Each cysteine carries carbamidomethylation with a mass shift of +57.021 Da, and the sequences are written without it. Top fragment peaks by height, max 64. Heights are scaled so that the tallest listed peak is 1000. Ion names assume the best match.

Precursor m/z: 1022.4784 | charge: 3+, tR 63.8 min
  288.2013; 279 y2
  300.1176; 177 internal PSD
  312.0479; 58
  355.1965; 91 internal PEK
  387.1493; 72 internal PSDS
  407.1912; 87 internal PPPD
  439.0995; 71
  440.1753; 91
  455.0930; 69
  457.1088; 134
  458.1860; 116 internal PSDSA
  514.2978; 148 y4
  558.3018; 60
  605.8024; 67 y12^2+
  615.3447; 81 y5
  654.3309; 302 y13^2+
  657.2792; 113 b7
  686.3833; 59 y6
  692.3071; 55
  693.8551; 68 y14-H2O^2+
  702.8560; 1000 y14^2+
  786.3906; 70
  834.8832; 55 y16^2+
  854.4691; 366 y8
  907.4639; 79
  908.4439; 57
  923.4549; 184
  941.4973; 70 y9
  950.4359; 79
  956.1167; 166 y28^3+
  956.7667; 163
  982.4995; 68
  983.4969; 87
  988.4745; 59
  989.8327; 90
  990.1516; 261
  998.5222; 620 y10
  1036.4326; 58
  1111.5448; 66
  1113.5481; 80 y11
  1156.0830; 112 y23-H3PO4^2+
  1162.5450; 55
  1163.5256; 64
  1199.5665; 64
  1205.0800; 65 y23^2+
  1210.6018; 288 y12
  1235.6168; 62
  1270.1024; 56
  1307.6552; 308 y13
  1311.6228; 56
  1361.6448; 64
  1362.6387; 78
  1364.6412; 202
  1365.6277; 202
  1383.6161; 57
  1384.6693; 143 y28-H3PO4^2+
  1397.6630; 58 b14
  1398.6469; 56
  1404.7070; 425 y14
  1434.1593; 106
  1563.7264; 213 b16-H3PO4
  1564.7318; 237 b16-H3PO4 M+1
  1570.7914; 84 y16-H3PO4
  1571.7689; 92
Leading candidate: AQPSDSAPEKGNKSPS[+79.9663]PPPDGSPAATPEIR, strong, 85%
Mods: phosphorylation on S16
Molecular formula: C126H202N37O50P
Monoisotopic mass: 3064.4139 Da
Mass error: -0.2 ppm
Intensity explained: 66%
Bonds covered: 14 of 29
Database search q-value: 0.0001
From protein: Myc box-dependent-interacting protein 1 (Bin1, O08839)
Residues: 283-312
Protein's organism: Rattus norvegicus

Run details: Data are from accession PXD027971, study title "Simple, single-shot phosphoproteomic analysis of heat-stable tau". Species in the dataset: Macaca mulatta and Rattus norvegicus. The proteins had been digested by trypsin. The experiment used Q Exactive as its mass spectrometer.